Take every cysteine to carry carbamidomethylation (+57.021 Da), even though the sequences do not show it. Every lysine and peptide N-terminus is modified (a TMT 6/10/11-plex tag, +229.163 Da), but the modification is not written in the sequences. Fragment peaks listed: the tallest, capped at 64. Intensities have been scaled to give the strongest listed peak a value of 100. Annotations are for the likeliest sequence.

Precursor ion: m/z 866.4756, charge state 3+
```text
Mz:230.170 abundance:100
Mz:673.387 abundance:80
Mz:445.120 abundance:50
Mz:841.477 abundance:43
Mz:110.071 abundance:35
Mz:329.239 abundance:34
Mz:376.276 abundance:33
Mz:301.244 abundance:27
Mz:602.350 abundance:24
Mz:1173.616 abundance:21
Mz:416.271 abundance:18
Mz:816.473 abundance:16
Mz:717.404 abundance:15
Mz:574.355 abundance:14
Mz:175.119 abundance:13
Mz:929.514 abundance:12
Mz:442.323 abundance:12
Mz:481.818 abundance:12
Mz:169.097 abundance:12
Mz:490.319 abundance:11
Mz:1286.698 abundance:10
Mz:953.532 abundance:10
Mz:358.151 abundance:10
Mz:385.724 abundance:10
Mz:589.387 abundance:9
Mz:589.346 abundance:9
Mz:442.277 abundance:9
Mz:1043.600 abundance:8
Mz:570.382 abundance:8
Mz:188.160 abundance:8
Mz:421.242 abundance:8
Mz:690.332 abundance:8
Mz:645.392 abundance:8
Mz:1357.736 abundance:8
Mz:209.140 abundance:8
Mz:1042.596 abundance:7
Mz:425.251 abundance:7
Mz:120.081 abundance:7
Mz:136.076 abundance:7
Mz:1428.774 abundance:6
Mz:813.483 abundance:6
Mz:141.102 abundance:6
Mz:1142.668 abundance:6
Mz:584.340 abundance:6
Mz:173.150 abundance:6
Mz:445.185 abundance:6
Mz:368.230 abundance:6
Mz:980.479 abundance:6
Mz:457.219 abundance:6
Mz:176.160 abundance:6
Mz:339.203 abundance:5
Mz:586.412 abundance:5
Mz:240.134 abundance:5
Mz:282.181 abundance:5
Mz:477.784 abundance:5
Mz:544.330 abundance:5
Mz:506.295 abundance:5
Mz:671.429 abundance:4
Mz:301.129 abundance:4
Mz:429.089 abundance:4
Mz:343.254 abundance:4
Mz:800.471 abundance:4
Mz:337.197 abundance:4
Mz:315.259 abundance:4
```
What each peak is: 110.071 = imm H; 120.081 = imm F; 136.076 = imm Y; 141.102 = int AP-CO; 169.097 = int AP; 175.119 = y1; 230.170 = intact tag; 240.134 = int APA; 282.181 = int PAL; 301.129 = int YH; 301.244 = a1; 329.239 = b1; 339.203 = int PALG; 358.151 = int GYH; 368.230 = y3-NH3; 416.271 = b2; 425.251 = y4-NH3; 442.277 = y4; 457.219 = int GYHV; 574.355 = a3; 584.340 = b3-H2O; 589.346 = y5; 602.350 = b3; 645.392 = a4; 673.387 = b4; 717.404 = y6; 813.483 = a6; 816.473 = y7; 841.477 = b6; 953.532 = y8; 1173.616 = y10; 1286.698 = y11; 1357.736 = y12; 1428.774 = y13
Hits:
#1 VSWAPALGSAAALGYHVQFGPLR - 99%
Modified residues: only the fixed ones
Matched intensity: 68%
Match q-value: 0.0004
Residues whose order the peaks leave open: P5-A6, L7-A10, G14-Y15, G20-L22

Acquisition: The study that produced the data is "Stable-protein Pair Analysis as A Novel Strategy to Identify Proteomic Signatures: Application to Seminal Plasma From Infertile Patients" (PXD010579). Species of origin: Homo sapiens. The study sought seminal plasma proteome signatures of infertile men grouped by semen parameters (normozoospermic, asthenozoospermic, oligozoospermic, azoospermic; 4 each). It used TMT 10-plex quantification in two multiplex pools, each with 8 patient samples plus a pooled internal control, and analysed stable-protein pairs. The single deposited run is one multiplexed pool mixing several patient groups. Experimental condition: material: seminal plasma. Protein cleavage by trypsin. Fragment spectra were generated by HCD and measured on LTQ Orbitrap Velos.